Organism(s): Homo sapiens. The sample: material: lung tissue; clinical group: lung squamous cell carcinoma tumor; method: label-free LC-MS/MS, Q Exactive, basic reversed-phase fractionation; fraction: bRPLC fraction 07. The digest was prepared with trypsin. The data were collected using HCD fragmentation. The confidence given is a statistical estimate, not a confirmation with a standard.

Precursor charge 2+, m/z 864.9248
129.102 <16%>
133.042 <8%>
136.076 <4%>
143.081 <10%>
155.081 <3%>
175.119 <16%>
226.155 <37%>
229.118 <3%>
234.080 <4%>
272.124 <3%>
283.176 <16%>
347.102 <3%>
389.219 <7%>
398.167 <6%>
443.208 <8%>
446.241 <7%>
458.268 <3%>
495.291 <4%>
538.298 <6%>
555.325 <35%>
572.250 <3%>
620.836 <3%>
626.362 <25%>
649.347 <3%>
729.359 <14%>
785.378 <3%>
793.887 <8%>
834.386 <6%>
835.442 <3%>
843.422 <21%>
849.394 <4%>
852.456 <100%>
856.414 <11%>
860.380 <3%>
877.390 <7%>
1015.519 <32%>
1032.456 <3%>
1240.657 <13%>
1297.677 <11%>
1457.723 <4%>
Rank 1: [Carbamyl]-VEC[Carbamidomethyl]GPKYPEAPPSVR
Estimated confidence: 99%
Modifications: carbamylation on the N-terminus and carbamidomethylation on C3; Chemical formula: C75H117N21O24S; Error: +2.9 ppm; Bond coverage: 10 of 14; Species: Homo sapiens
Fragment ions: 133.042 (imm(C(cam))); 136.076 (imm(Y)); 143.081 (b_1); 155.081 (internal GP); 175.119 (y_1); 226.155 (internal PK); 272.124 (b_2); 283.176 (internal GPK); 347.102 (internal EC[Carbamidomethyl]G); 389.219 (internal PKY); 443.208 (internal C[Carbamidomethyl]GPK); 446.241 (internal GPKY); 458.268 (y_4); 538.298 (y_5-NH3); 555.325 (y_5); 620.836 (y_11^2); 626.362 (y_6); 649.347 (y_12^2); 729.359 (y_13^2); 785.378 (y_14-NH3^2); 793.887 (y_14^2); 835.442 (y_8-NH3); 849.394 (a_7); 852.456 (y_8); 856.414 (parent-NH3^2); 877.390 (b_7); 1015.519 (y_9); 1240.657 (y_11); 1297.677 (y_12); 1457.723 (y_13)